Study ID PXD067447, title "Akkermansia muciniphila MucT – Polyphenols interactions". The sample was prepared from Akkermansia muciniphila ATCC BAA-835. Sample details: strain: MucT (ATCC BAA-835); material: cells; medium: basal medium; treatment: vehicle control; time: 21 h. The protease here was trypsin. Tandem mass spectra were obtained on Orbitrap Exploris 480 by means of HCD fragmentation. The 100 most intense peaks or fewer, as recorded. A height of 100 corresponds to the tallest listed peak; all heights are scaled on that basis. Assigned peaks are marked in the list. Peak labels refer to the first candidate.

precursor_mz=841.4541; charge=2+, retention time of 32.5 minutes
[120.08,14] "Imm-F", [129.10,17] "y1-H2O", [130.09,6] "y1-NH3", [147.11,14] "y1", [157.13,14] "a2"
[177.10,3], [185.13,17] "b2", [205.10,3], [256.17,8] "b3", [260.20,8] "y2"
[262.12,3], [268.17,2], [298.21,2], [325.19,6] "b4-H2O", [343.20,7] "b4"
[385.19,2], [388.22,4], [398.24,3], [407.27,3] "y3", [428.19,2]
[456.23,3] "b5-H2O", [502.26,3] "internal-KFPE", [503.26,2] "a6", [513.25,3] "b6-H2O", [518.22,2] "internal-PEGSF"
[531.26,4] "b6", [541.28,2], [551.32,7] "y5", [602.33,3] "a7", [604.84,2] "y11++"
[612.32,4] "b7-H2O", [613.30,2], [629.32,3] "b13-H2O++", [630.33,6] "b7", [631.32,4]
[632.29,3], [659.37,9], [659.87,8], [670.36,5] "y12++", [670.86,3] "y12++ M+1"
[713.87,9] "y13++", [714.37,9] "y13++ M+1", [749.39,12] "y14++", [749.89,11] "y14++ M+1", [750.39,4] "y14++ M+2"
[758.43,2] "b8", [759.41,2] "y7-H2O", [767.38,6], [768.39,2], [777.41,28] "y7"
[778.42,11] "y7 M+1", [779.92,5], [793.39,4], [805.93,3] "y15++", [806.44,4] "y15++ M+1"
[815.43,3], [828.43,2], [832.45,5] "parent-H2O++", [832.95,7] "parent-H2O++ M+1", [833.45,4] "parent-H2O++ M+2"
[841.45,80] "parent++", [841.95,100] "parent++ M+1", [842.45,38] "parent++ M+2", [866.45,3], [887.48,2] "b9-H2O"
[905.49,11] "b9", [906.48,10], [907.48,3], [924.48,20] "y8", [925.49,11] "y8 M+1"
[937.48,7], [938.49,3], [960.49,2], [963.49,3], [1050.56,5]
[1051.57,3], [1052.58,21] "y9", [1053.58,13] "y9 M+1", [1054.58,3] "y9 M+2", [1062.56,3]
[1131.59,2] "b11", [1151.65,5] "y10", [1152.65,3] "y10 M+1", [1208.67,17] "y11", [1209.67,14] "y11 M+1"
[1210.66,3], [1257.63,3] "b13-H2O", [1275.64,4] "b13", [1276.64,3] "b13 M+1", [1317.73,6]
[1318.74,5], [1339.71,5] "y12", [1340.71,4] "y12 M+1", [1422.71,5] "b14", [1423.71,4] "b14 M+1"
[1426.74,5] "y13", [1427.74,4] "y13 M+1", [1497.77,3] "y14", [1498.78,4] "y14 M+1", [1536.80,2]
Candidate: ALASMGVKFPEGSFIK
Reliability: 0.99
Elemental formula: C78H124N18O21S | Precursor mass error: +1.6 ppm | Matched intensity: 83% | Backbone bonds with an ion: 13 of 15 | Protein: Type II and III secretion system protein (Amuc_1638, B2UM14) | Neutral mass: 1680.894 Da | Residues the ladder does not order: P10-E11, G12-S13